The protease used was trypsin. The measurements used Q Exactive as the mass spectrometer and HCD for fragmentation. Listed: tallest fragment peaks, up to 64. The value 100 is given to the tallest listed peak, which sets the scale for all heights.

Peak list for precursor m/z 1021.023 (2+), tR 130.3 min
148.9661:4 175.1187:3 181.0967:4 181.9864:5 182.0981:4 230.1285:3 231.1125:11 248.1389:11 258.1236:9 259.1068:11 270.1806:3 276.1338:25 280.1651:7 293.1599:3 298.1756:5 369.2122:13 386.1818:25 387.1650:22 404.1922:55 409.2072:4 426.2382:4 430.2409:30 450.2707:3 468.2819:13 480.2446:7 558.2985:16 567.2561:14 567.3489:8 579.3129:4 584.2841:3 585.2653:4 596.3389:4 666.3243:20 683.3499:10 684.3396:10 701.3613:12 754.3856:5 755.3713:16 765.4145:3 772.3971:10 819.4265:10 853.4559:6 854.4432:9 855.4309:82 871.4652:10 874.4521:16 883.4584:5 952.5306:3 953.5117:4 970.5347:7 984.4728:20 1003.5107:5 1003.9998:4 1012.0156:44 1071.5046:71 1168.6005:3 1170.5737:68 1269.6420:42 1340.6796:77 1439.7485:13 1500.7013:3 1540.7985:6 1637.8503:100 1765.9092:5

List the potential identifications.
QFQPTVAVVSEPAEQPASR [confident]

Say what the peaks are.
y16 (1637.85), y8 (855.43), y13 (1340.68), y10 (1071.50), y11 (1170.57), b3 (404.19), precursor-H2O++ (1012.02), y12 (1269.64), y4 (430.24), b2 (276.13), b3-H2O (386.18), b3-NH3 (387.17), y9 (984.47), b7-NH3 (755.37), y17-H2O++ (874.45), y5 (558.30), int(PTVA) (369.21), y14 (1439.75), int(PTVAV) (468.28), b6 (701.36), b2-NH3 (259.11), a2 (248.14), y16++ (819.43), b6-NH3 (684.34), b6-H2O (683.35), b7 (772.40), b8 (871.47), b2-H2O (258.12), b8-NH3 (854.44), int(PTVAVV) (567.35), int(PTV-H2O) (280.17), b9 (970.53), y15 (1540.80), b8-H2O (853.46), y17++ (883.46), y17 (1765.91), b7-H2O (754.39), int(PTV) (298.18), b5-NH3 (585.27), b9-NH3 (953.51), y1 (175.12), b9-H2O (952.53), b5-H2O (584.28), int(VAV) (270.18), b11-H2O (1168.60)